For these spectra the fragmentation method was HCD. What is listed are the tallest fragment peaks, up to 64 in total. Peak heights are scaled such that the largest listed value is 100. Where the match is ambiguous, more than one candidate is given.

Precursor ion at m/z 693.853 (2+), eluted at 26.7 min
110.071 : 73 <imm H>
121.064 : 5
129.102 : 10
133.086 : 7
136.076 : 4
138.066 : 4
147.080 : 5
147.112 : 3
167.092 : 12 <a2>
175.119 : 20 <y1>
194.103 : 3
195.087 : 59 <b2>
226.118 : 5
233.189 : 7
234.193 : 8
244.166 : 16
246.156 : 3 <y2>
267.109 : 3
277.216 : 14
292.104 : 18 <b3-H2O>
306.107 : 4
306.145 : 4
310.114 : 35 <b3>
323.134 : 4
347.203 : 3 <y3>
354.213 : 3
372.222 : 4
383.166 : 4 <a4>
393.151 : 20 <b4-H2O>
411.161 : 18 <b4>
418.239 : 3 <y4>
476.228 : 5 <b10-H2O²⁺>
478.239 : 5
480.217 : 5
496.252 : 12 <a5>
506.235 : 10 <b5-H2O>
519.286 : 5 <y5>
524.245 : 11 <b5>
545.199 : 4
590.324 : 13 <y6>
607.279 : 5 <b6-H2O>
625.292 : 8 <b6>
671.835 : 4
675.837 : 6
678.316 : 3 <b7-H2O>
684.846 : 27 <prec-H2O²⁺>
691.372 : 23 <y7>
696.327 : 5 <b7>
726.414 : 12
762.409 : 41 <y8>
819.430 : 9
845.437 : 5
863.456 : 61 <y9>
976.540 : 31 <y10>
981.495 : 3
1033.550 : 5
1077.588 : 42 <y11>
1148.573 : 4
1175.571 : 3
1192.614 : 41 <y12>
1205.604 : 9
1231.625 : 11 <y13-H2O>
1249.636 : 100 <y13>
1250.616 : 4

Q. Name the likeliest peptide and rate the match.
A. HGDTLTATATATAR
Conf.: confident

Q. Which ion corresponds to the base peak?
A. That peak, m/z 1249.636, is y13: the last 13 residues (GDTLTATATATAR), charge 1+.

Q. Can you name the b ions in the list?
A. b2, b3, b4, b5, b6 and b7.

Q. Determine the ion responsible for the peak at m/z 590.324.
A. That's y6 at m/z 590.324, in other words the last 6 residues (ATATAR), charge 1+.